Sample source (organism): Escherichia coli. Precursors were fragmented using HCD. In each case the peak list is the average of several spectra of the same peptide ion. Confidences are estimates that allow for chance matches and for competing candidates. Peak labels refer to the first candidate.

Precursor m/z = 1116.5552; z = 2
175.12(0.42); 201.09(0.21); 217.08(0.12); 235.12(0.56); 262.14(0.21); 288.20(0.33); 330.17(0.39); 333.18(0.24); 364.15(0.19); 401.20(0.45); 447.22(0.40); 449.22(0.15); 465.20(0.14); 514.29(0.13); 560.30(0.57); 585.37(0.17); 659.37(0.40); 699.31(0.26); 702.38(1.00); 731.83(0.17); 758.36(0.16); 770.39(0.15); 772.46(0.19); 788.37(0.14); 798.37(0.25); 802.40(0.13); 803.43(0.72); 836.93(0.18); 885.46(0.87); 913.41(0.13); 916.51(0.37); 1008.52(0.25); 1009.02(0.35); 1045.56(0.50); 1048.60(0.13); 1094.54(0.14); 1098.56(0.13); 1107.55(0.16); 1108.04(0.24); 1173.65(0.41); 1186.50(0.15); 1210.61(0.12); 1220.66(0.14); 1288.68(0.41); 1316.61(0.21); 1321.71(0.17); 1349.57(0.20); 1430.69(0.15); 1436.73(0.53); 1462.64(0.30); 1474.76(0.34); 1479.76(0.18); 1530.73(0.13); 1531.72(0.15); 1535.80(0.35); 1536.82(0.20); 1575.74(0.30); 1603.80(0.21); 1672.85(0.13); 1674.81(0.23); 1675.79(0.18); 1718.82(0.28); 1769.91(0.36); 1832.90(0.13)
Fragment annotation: {"y1 +R": 175.12, "y2 +L": 288.20, "y6": 702.38, "y7 +T": 803.43, "y8 +I": 916.51, "y9 +E": 1045.56, "y10 +K": 1173.65, "y11 +D": 1288.68, "y12 +W": 1474.76, "y13 +E": 1603.80, "y13(2+)": 802.40, "y14 +D": 1718.82, "y17(2+) +LAL": 1008.52, "b2 +TD": 217.08, "b3 +L": 330.17, "b4 +A": 401.20, "b7 +LDE": 758.36, "b11": 1316.61, "b13 +IT": 1530.73, "p-H2O(2+)": 1107.55, "p-NH3(2+)": 1108.04, "y17(2+) M+1": 1009.02, "b13 M+1": 1531.72}
Candidates:
#1 TDLALDEWDKEITPSTELR - firm
Chemical formula: C97H154N24O36 | Calculated mass: 2231.0958 Da | Backbone bonds with an ion: 14 of 18 | Protein: Uncharacterized protein YeaO (yeaO, P76243) | Taxon: Escherichia coli